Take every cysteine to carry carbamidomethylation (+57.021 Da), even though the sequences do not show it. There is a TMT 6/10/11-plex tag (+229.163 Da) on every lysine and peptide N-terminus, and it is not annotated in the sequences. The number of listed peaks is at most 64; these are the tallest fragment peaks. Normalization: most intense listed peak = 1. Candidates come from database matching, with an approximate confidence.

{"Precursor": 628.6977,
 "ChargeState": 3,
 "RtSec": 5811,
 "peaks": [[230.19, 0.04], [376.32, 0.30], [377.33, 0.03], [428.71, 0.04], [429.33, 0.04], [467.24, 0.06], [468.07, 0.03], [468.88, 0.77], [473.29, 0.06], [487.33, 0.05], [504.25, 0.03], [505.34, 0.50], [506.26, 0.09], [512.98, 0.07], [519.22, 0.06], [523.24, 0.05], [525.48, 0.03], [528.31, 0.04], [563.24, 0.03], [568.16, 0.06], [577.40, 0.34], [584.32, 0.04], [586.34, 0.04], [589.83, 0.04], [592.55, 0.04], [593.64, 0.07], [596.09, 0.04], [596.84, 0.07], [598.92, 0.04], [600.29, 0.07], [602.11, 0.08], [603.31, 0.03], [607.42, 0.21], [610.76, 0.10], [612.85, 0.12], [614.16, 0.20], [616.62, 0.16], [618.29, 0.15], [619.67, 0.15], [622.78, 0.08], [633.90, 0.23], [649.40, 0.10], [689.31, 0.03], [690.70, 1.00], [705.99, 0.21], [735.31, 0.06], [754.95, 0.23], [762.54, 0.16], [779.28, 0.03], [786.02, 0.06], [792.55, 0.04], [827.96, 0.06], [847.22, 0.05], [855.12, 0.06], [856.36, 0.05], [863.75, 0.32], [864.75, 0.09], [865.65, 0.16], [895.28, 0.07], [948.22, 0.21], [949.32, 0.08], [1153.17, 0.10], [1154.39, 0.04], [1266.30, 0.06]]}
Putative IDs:
1. AKYDTPYIIWR - firm, 99%
Modified residues: only the fixed ones
Formula: C85[13C]8H140N18[15N]2O21
Calculated mass: 1883.0711 Da
Precursor mass error: +0.1 ppm
Bonds covered: 7 of 10
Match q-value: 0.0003
Protein match: GRAM domain-containing protein 4 (GRAMD4, Q6IC98)
Order taken from the database: Y3-D4, P6-Y7, W10-R11
Ions assigned:
* 468.88 = b4++
* 519.22 = b5++
* 614.16 = y9++
* 649.40 = b7++
* 705.99 = b8++
* 762.54 = b9++
* 792.55 = y10++

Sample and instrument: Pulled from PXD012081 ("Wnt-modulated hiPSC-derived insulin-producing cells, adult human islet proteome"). The sample derives from Homo sapiens. Sample details: run type: fraction series; material: hiPSC-derived pancreatic endocrine cells and adult pancreatic islets (mixed in TMT pool); extract: basic pH reversed-phase peptide fraction. Digest: trypsin. Spectra were recorded on Orbitrap Fusion using CID fragmentation. Fragment masses are of low resolution, good to about 0.5 m/z.